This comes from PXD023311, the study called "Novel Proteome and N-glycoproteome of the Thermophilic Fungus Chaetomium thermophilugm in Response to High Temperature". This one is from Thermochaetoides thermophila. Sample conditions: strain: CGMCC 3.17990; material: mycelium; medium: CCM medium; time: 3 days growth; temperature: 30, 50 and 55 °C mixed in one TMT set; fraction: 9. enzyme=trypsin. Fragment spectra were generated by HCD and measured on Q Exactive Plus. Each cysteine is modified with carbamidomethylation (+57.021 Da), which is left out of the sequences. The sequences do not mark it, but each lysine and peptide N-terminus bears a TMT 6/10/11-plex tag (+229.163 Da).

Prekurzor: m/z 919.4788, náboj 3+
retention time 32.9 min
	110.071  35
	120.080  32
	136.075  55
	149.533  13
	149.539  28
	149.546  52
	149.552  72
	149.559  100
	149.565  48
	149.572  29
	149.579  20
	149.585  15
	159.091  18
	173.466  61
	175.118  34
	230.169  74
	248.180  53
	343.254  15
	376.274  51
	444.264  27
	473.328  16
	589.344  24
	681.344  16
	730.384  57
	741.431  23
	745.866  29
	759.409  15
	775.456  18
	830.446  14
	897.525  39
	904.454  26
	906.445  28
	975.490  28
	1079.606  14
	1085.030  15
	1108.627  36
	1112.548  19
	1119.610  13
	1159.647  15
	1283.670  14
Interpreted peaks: 110.071 = Imm-H; 120.080 = Imm-F; 136.075 = Imm-Y; 175.118 = y1; 230.169 = intact tag; 444.264 = b2; 589.344 = y5; 741.431 = b5; 897.525 = b7; 904.454 = y8; 975.490 = y9; 1112.548 = y10; 1159.647 = b9
Top candidate: VDPSLVGYVAAEDVHAAEDVPAFR
P(correct): 90%
PTMs: only the fixed ones | Molecular formula: C121[13C]4H191N30[15N]O39 | Calculated monoisotopic mass: 2755.4020 Da | Share of listed intensity explained: 33% | Backbone bonds with an ion: 9 of 23 | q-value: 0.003 | Taxon: Chaetomium thermophilum | Residues whose order the peaks leave open: V1-D2, P3-L5, V6-G7, Y8-V9, A10-V14, A17-D19, V20-F23